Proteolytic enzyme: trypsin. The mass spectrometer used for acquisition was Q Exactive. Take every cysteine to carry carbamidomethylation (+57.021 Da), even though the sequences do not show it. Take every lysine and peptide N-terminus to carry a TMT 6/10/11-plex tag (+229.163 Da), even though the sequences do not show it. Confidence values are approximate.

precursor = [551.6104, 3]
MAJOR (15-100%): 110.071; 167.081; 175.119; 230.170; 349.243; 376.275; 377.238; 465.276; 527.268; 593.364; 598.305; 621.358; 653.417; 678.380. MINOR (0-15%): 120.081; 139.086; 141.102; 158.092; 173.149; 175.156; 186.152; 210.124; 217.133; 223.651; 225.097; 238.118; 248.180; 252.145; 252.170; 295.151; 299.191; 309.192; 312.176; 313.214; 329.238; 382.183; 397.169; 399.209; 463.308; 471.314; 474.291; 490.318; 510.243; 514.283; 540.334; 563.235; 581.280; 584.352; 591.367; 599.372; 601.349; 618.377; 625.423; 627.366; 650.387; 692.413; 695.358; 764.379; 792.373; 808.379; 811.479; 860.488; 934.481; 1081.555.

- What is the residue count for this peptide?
  Its length is 12 residues.

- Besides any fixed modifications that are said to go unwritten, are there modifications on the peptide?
  Yes. On the peptide: phosphorylation on S6.

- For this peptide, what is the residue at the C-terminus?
  R, that is, arginine.

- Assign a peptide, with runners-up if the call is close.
  FPFGIS(ph)PAQSHR
How sure: firm
Also possible: none close

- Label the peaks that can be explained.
  110.071: H immonium, 120.081: F immonium, 158.092: y1-NH3, 175.119: y1, 225.097: int SH, 230.170: tag ion, 295.151: y2-NH3, 312.176: y2, 349.243: a1, 377.238: b1, 382.183: y3-NH3, 399.209: y3, 474.291: b2, 510.243: y4-NH3, 527.268: y4, 581.280: y5-NH3, 593.364: a3, 598.305: y5, 621.358: b3, 650.387: a4, 678.380: b4, 695.358: y6, 764.379: y7-H3PO4, 860.488: b6-H3PO4, 934.481: y9-H3PO4, 1081.555: y10-H3PO4

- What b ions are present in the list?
  b1, b2, b3 and b4.

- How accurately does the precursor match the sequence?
  Error +1.1 ppm vs. calculated m/z 551.6098.